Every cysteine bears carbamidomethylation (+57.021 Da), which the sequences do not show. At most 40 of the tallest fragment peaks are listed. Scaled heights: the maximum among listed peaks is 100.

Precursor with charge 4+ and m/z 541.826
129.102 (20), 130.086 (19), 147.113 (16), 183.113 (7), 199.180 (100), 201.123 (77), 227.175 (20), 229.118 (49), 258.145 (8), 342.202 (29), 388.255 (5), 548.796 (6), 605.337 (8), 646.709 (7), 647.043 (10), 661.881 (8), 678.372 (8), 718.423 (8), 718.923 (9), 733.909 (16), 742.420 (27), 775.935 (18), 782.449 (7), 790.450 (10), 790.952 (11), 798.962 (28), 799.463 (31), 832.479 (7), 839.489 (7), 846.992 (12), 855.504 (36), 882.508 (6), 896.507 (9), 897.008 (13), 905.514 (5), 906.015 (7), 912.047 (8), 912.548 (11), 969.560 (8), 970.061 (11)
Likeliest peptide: IIDLIIPRGSSQLVRDIQK - 90%
Calculated mass: 2163.2739 Da
Explained intensity: 81%
Taxon: Mus musculus
Peak identities:
129.102 20 y1-H2O
130.086 19 y1-NH3
147.113 16 y1
183.113 7 none
199.180 100 a2
201.123 77 internal ID-CO
227.175 20 b2
229.118 49 internal ID
258.145 8 y2-NH3
342.202 29 b3
388.255 5 y3
548.796 6 none
605.337 8 none
646.709 7 y17+++
647.043 10 y17+++ isotope
661.881 8 none
678.372 8 none
718.423 8 none
718.923 9 none
733.909 16 y13-NH3++
742.420 27 y13++
775.935 18 none
782.449 7 none
790.450 10 y14-NH3++
790.952 11 y14-NH3++ isotope
798.962 28 y14++
799.463 31 y14++ isotope
832.479 7 none
839.489 7 none
846.992 12 y15-NH3++
855.504 36 y15++
882.508 6 none
896.507 9 none
897.008 13 none
905.514 5 none
906.015 7 none
912.047 8 y16++
912.548 11 y16++ isotope
969.560 8 y17++
970.061 11 y17++ isotope

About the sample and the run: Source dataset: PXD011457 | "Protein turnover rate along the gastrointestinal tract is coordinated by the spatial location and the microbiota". Sample organism: Mus musculus. The digesting enzyme was trypsin. Which fragmentation method? HCD.